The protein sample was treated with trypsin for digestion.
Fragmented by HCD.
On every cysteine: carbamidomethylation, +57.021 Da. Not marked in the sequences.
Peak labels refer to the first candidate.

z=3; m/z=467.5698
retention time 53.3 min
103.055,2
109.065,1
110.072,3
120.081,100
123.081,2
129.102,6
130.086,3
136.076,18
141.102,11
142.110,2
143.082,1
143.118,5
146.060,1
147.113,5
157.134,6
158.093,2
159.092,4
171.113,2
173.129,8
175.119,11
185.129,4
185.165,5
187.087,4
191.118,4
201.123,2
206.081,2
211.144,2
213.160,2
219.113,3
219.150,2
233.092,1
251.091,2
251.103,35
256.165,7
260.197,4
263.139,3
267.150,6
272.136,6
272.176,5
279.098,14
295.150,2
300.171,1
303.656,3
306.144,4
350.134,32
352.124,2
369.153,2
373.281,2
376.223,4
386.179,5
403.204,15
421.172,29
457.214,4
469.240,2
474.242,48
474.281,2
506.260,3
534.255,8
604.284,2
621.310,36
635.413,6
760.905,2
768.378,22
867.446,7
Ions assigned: 175.12 y1; 403.20 y3; 474.24 y4; 621.31 y5; 768.38 y6; 867.45 y7; 279.10 b2; 350.13 b3; 421.17 b4; 534.26 b5; 158.09 y1-17; 272.14 y2-17; 386.18 y3-17; 457.21 y4-17; 604.28 y5-17; 251.10 a2; 506.26 a5; 143.08 internal AA; 157.13 internal AI-28; 185.13 internal AI; 185.17 internal IV-28; 191.12 internal FA-28; 213.16 internal IV; 219.11 internal FA; 256.17 internal AAI; 306.14 internal YAA; 120.08 Imm-F; 136.08 Imm-Y
Candidates, best first:
  DYAAIVFFANNR	near certain, 99%
Chemical formula: C65H93N17O18
Calculated mass: 1399.6884 Da
Error: -0.6 ppm
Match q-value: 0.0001
Precursor neutral mass: 1399.688 Da